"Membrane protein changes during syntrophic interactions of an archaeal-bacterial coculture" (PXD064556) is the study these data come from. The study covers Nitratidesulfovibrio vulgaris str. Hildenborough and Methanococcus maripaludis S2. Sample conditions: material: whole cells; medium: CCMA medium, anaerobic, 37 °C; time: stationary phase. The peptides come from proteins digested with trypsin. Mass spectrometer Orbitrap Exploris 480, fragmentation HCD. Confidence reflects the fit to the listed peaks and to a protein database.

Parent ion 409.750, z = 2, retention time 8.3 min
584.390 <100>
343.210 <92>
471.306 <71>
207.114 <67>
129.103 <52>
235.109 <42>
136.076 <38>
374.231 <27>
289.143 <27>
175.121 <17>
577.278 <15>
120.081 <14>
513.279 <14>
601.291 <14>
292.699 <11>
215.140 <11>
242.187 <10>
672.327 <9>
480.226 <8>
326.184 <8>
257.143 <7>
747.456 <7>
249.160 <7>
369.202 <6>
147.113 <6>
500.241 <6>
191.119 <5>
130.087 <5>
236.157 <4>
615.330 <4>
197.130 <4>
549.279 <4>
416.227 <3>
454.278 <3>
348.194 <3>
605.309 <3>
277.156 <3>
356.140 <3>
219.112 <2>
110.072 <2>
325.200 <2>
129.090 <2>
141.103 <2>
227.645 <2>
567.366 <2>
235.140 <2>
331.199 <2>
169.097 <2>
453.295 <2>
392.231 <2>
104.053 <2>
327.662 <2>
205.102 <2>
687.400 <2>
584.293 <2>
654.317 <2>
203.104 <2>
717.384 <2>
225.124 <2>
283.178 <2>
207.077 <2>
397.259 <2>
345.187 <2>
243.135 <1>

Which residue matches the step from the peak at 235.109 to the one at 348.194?
Gap 113.085: leucine or isoleucine (L/I), residue mass 113.084.

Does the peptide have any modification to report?
No modifications to list.

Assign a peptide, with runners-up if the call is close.
* AYLKPAR (0.99)

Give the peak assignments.
584.390 y5 | 343.210 y3 | 471.306 y4 | 207.114 a2 | 235.109 b2 | 136.076 imm Y | 374.231 y6(2+) | 175.121 y1 | 292.699 y5(2+) | 242.187 int(LK) | 326.184 y3-NH3 | 747.456 y6 | 249.160 int(YL-CO) | 236.157 y4(2+) | 454.278 y4-NH3 | 348.194 b3 | 277.156 int(YL) | 325.200 y3-H2O | 141.103 int(PA-CO) | 227.645 y4-NH3(2+) | 567.366 y5-NH3 | 169.097 int(PA) | 453.295 y4-H2O

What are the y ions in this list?
y1, y3, y4, y5 and y6.